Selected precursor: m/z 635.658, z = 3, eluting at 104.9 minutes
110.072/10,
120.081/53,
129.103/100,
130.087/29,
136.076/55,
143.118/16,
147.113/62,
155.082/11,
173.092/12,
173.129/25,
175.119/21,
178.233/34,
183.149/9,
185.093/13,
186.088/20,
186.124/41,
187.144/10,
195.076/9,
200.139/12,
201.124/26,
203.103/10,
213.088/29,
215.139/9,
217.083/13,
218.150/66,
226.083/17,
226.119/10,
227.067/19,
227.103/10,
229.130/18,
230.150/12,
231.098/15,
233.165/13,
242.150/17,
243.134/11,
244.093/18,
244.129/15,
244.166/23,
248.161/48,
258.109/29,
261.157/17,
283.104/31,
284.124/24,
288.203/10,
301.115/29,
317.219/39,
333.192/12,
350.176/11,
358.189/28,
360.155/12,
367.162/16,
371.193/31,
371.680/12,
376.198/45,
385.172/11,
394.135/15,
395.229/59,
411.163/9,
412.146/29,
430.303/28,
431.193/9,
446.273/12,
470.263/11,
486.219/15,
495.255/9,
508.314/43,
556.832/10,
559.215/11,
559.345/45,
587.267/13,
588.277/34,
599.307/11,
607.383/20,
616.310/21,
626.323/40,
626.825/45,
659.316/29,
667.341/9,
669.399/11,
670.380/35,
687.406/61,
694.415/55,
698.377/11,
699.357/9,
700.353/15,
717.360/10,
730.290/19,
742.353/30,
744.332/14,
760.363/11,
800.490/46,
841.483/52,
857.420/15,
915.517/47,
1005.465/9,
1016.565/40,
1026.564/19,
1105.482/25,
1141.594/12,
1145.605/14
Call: [Carbamyl]-GKFPDATETDLQELVAK (likely, 70%) / GK[Carbamyl]FPDATETDLQELVAK (unlikely, 10%)
Too few site-determining ions to place the modification firmly.
Peak assignments (first sequence): 120.081 = immonium F, 129.103 = y1-H2O, 130.087 = y1-NH3, 147.113 = y1, 200.139 = y2-H2O, 201.124 = y2-NH3, 218.150 = y2, 229.130 = b2, 284.124 = internal-PDA, 317.219 = y3, 358.189 = b3-H2O, 360.155 = internal-FPD, 371.193 = internal-LQE, 371.680 = b7-H2O 2+, 376.198 = b3, 385.172 = internal-PDAT, 430.303 = y4, 431.193 = internal-FPDA, 470.263 = internal-QELV, 486.219 = internal-DLQE, 559.345 = y5, 588.277 = b5, 659.316 = b6, 669.399 = y6-H2O, 670.380 = y6-NH3, 687.406 = y6, 742.353 = b7-H2O, 760.363 = b7, 800.490 = y7, 915.517 = y8, 1016.565 = y9, 1105.482 = b10, 1145.605 = y10

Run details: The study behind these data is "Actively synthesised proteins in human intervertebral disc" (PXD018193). Sample origin: Homo sapiens. Experimental condition: material: nucleus pulposus; clinical group: adolescent idiopathic scoliosis (young, non-degenerated); treatment: ex vivo explant culture with heavy arginine and lysine in hypoxia (1% oxygen); time: 7 days; medium: arginine- and lysine-free alpha-MEM with 10% dialysed FBS, Arg6 and Lys4. Protein digestion was performed with trypsin. Setup: Orbitrap Fusion Lumos, HCD.